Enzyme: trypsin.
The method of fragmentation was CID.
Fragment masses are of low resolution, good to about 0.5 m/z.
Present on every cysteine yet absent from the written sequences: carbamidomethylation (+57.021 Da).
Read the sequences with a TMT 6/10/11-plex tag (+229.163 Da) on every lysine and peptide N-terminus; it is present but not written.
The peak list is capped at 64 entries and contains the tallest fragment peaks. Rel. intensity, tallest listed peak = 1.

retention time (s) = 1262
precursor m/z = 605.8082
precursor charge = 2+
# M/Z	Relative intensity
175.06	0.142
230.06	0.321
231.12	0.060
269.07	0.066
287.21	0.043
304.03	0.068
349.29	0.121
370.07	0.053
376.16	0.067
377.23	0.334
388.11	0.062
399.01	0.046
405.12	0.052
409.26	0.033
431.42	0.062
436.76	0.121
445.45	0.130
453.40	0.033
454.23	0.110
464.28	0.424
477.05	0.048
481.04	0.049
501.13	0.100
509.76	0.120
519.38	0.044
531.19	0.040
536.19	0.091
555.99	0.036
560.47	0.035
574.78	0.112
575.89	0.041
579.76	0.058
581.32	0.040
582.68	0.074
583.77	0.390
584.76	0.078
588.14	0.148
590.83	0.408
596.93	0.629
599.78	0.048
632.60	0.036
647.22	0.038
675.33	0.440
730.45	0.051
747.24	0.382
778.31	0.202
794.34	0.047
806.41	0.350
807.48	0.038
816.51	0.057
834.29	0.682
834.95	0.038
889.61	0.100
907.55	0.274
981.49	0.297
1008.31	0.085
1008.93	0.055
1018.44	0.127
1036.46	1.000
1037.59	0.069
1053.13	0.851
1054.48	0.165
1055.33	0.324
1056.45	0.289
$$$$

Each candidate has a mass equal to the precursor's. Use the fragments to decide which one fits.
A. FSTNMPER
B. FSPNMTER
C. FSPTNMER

B fits best. b and y ion matches: 8 for A, 13 for B and 8 for C.

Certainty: high, 99%
Explained peaks: 175.06 y1 +R | 304.03 y2 +E | 405.12 y3 +T | 536.19 y4 +M | 747.24 y6 +PN | 834.29 y7 +S | 377.23 b1 +F | 464.28 b2 +S | 675.33 b4 +PN | 806.41 b5 +M | 907.55 b6 +T | 1036.46 b7 +E | 388.11 y3-NH3 | 1018.44 b7-H2O | 349.29 a1 | 596.93 p-H2O 2+ | 807.48 b5 iso1 | 1037.59 b7 iso1